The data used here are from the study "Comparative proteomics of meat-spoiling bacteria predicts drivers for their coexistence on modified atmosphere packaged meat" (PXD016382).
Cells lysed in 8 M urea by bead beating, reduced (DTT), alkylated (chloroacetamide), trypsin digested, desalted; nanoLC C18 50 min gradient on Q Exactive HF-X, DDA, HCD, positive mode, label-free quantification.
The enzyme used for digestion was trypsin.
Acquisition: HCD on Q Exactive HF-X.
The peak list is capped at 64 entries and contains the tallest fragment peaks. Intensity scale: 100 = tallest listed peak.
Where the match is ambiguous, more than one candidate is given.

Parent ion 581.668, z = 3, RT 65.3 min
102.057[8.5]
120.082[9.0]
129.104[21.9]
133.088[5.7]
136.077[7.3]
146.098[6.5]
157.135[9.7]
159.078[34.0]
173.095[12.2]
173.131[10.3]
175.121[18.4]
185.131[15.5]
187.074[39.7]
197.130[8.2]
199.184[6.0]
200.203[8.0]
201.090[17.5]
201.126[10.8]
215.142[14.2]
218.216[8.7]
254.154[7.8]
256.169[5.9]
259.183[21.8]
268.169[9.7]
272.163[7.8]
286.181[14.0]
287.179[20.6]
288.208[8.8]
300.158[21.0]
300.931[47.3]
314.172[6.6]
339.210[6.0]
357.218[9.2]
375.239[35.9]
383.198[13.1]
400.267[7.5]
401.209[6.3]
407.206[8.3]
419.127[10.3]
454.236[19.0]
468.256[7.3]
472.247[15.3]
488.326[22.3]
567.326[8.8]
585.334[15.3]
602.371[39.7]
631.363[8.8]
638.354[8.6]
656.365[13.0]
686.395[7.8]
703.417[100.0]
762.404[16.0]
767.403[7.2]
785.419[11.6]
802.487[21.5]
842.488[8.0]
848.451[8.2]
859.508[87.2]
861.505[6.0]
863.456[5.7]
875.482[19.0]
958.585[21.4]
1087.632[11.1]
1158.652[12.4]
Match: DALTALAEVGVTNLSLR (secure)
Modified residues: none
Chemical formula: C75H131N21O26
Calculated monoisotopic mass: 1741.9574 Da
Explained intensity: 73%
Bonds covered: 15 of 16
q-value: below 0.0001
From protein: D-2-hydroxyacid dehydrogenase (KII88_01700, A0AB35FX83)
Precursor neutral mass: 1741.982 Da
Peak labels: 102.057 = Imm-E, 157.135 = internal AL-CO, 159.078 = a2, 173.095 = internal TA, 173.131 = internal VT-CO, 175.121 = y1, 185.131 = internal AL, 187.074 = b2, 197.130 = internal LT-H2O, 201.090 = internal AE, 201.126 = internal VT, 215.142 = internal LT, 256.169 = internal ALA, 268.169 = internal ALT-H2O, 272.163 = a3, 286.181 = internal ALT, 288.208 = y2, 300.158 = b3, 357.218 = internal ALTA, 375.239 = y3, 383.198 = b4-H2O, 401.209 = b4, 454.236 = b5-H2O, 472.247 = b5, 488.326 = y4, 567.326 = b6-H2O, 585.334 = b6, 602.371 = y5, 638.354 = b7-H2O, 656.365 = b7, 686.395 = y6-NH3, 703.417 = y6, 767.403 = b8-H2O, 785.419 = b8, 802.487 = y7, 842.488 = y8-NH3, 859.508 = y8, 958.585 = y9, 1087.632 = y10, 1158.652 = y11